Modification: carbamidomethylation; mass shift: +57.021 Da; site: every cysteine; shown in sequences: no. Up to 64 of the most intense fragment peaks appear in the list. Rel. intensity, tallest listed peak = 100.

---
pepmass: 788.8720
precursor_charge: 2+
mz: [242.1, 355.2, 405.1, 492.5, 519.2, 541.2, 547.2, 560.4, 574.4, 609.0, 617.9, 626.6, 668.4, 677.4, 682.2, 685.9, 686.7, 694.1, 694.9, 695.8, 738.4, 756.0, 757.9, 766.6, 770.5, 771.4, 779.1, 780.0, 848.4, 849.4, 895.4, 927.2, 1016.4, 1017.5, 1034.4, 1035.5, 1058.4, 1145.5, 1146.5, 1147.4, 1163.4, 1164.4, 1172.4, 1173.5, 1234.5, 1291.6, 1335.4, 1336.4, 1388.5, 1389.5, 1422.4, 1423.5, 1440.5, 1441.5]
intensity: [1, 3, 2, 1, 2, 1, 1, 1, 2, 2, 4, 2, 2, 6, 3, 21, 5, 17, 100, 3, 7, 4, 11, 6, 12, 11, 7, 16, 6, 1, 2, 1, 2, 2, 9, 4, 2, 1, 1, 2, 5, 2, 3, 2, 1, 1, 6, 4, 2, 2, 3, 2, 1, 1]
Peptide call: TSPQEGER(+10)YNYSK(+8)
Confidence: 99%
PTMs: a heavy SILAC label on R8 and a heavy SILAC label on K13 | Theoretical neutral mass: 1575.7284 Da | Error: +0.7 ppm | Cleavages seen: 10 of 12 | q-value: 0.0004 | Organism: Homo sapiens | Measured neutral mass: 1575.729 Da
Matched peaks:
  242.1 y2
  405.1 y3
  519.2 y4
  682.2 y5
  685.9 y11-H2O++
  694.9 y11++
  738.4 y12++
  780.0 prec-H2O++
  848.4 y6
  849.4 y6 13C
  895.4 b8
  1034.4 y8
  1035.5 y8 13C
  1058.4 b9
  1145.5 y9-H2O
  1163.4 y9
  1164.4 y9 13C
  1172.4 b10
  1173.5 b10 13C
  1335.4 b11
  1336.4 b11 13C
  1388.5 y11
  1389.5 y11 13C
  1422.4 b12
  1423.5 b12 13C

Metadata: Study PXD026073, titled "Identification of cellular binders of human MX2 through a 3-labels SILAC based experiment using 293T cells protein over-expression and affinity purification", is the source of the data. Derived from Homo sapiens. The sample: strain: 293T; material: cell lysate; extract: streptavidin affinity purification. The digestion used trypsin. These spectra were measured on LTQ Orbitrap Velos. Expect fragment mass errors of up to 0.5 m/z.